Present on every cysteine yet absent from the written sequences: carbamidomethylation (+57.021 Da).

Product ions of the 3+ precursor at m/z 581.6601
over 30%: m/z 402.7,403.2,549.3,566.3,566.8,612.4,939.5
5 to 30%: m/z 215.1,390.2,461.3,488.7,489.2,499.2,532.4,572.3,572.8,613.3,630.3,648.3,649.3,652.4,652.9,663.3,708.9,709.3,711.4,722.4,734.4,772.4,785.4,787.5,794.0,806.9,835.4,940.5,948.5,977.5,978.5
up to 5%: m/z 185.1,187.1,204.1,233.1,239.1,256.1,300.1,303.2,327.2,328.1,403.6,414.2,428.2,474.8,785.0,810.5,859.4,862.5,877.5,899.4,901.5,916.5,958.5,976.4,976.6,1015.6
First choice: LGRLGDVVEVRPGYGR (very strong)
Molecular formula: C76H127N25O22 | Intensity explained: 51% | Cleavages seen: 8 of 15 | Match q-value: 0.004 | Protein: Large ribosomal subunit protein bL9 (rplI, A0A1E7YY28) | Residues: 12-27 | Neutral mass: 1741.958 Da
Assigned peaks:
215.1 y2-NH3
327.2 b3
402.7 y7++
461.3 b9-H2O++
532.4 y5-NH3
549.3 y5
566.3 y10++
612.4 b6
613.3 b6 isotope
652.4 y12++
708.9 y13++
711.4 b7
785.0 b15++
810.5 b8
939.5 b9
940.5 b9 isotope

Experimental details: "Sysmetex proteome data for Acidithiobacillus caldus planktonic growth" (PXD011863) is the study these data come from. Sample from Acidithiobacillus caldus. Conditions of this sample: material: planktonic cells. Protein digestion was performed with trypsin. MS used: LTQ Orbitrap Elite. The fragment scans are low resolution (about ±0.5 m/z).